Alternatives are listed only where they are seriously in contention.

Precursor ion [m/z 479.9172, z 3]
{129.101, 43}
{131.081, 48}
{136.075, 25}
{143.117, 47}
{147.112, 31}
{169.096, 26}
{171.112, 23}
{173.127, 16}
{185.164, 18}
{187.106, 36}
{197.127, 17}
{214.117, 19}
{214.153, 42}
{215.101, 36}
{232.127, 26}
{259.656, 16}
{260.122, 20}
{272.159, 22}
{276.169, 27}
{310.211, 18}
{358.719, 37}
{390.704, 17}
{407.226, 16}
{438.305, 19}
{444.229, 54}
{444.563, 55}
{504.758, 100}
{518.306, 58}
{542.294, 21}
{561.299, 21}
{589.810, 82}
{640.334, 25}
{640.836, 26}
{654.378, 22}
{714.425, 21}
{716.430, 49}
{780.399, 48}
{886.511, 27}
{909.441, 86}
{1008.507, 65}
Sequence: (+57.02)-TTGIVETHFTFK
Confidence: 60%
Alternatives: none found
Interpreted peaks:
{129.101, 43} y1-H2O+
{131.081, 48} a1+
{136.075, 25} none
{143.117, 47} internal GI-CO
{147.112, 31} y1+
{169.096, 26} none
{171.112, 23} internal GI
{173.127, 16} none
{185.164, 18} none
{187.106, 36} none
{197.127, 17} none
{214.117, 19} none
{214.153, 42} none
{215.101, 36} none
{232.127, 26} a2+
{259.656, 16} none
{260.122, 20} b2+
{272.159, 22} internal TGI
{276.169, 27} y2-H2O+
{310.211, 18} none
{358.719, 37} none
{390.704, 17} y6++
{407.226, 16} none
{438.305, 19} none
{444.229, 54} none
{444.563, 55} none
{504.758, 100} y8++
{518.306, 58} none
{542.294, 21} y4+
{561.299, 21} y9++
{589.810, 82} y10++
{640.334, 25} y11++
{640.836, 26} y11++ M+1
{654.378, 22} none
{714.425, 21} none
{716.430, 49} none
{780.399, 48} y6+
{886.511, 27} none
{909.441, 86} y7+
{1008.507, 65} y8+

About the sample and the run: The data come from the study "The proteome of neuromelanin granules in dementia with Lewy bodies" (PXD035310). The specimen is from Homo sapiens. The protease here was trypsin. Acquisition: HCD on Orbitrap Fusion Lumos.